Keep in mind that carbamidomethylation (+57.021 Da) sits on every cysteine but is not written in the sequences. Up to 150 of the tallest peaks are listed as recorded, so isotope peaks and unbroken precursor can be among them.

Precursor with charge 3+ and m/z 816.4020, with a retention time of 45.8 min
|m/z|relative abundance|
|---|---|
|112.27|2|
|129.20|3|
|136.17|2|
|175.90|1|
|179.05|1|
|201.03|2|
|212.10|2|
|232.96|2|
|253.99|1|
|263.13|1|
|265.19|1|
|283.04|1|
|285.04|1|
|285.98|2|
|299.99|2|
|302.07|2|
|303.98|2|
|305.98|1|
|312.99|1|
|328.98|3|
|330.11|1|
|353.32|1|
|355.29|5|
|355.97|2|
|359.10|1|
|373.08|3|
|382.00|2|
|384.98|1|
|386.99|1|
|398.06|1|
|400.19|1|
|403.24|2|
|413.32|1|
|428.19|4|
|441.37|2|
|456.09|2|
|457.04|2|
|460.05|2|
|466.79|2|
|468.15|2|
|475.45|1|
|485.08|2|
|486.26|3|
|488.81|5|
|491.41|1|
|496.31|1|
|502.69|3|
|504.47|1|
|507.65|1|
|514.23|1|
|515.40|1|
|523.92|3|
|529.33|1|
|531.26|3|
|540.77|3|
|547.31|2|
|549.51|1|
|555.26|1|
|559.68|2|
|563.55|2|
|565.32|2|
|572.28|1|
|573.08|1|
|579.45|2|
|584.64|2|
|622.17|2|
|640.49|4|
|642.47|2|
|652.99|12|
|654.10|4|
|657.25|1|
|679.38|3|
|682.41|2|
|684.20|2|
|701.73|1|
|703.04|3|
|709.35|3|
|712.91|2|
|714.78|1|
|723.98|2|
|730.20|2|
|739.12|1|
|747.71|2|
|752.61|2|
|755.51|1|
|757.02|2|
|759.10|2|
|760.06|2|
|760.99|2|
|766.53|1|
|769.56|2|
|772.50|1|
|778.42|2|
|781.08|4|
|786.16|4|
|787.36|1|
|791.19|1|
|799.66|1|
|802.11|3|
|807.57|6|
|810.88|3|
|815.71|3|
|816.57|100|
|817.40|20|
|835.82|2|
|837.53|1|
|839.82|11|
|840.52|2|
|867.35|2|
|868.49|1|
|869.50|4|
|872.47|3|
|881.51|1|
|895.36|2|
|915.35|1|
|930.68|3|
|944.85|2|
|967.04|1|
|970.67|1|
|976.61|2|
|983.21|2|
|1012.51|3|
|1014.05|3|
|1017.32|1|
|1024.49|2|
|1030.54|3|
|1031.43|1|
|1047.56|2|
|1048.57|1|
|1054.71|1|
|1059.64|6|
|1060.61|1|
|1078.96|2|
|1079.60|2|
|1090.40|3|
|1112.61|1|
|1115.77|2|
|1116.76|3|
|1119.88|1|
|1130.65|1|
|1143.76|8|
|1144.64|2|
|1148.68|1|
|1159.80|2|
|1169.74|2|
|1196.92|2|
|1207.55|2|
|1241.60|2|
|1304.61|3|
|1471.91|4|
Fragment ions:
m/z 565.32: y5
m/z 283.04: y5²⁺
m/z 679.38: y7
m/z 976.61: y9
m/z 488.81: y9²⁺
m/z 1047.56: y10
m/z 1207.55: y11
m/z 1304.61: y12
m/z 652.99: y12²⁺
m/z 709.35: y13²⁺
m/z 839.82: y16²⁺
m/z 428.19: b4
m/z 640.49: b6
m/z 769.56: b7
m/z 1143.76: b11
m/z 1471.91: b14
m/z 1014.05: b20²⁺
m/z 353.32: b3-H2O
m/z 1048.57: y10+i
m/z 1144.64: b11+i
Leading candidate: IRTGVLESSSIPCAHCGGSGFVR (99%)
Modified residues: only the fixed ones
Chemical formula: C102H167N33O33S2
Theoretical neutral mass: 2446.1845 Da
Precursor mass error: -0.2 ppm
Backbone bonds with an ion: 11 of 22
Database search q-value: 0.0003
Source protein: Ribonuclease E (rne, A0AAX3WBP7)
Measured neutral mass: 2446.184 Da
Residues whose order the peaks leave open: I1-G4, V5-L6, H15-C16, S19-G20, F21-R23

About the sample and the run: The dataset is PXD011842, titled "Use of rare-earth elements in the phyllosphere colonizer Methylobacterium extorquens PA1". The sample derives from Methylorubrum extorquens PA1. Cleaved with trypsin. Setup: Orbitrap Fusion, HCD. The fragment scans are low resolution (about ±0.5 m/z).